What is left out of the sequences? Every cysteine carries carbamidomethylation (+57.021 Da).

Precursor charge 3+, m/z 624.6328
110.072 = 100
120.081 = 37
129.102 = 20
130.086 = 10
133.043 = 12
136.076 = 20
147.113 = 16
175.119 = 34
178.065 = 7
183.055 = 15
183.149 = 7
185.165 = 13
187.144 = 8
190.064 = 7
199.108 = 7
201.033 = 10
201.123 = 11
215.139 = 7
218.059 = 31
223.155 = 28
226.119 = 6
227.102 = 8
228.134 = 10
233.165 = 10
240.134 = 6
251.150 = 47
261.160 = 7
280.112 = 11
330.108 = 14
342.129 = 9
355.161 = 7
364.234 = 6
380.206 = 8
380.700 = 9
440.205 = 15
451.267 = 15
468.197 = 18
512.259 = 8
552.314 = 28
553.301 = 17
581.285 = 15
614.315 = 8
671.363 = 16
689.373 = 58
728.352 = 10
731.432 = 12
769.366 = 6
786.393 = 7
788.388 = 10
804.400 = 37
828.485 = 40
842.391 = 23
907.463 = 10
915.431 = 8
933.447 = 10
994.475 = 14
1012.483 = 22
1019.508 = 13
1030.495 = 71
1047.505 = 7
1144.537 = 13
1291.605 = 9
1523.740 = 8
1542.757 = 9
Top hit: GCLHLFNPEDHTYIR (99%)
Modified residues: only the fixed ones
Formula: C83H122N24O24S
Calculated mass: 1870.8785 Da
Precursor mass error: -1.0 ppm
Cleavages seen: 11 of 14
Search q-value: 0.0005
Neutral mass: 1870.877 Da
Marked peaks: y(1) 175.119 | y(3) 451.267 | y(4) 552.314 | y(5) 689.373 | y(6) 804.400 | y(7) 933.447 | y(8) 1030.495 | y(9) 1144.537 | y(10) 1291.605 | b(2) 218.059 | b(4) 468.197 | b(5) 581.285 | b(6) 728.352 | b(7) 842.391 | y(5)-H2O 671.363 | y(6)-H2O 786.393 | y(7)-H2O 915.431 | y(8)-H2O 1012.483 | y(12)-H2O 1523.740 | a(2) 190.064 | a(4) 440.205 | int(PE-CO) 199.108 | int(LH-CO) 223.155 | int(PE) 227.102 | int(LF-CO) 233.165 | int(LH) 251.150 | int(LF) 261.160 | int(PED) 342.129 | int(LHL) 364.234 | int(HLFN) 512.259 | imm. H 110.072 | imm. F 120.081 | imm. C(cam) 133.043 | imm. Y 136.076

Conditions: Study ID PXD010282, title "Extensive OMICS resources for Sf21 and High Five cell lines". Species listed for the study: Spodoptera frugiperda and Trichoplusia ni. Enzymatic digestion was performed using trypsin. Fragments with a clear isotope pattern were recalculated as singly charged ions.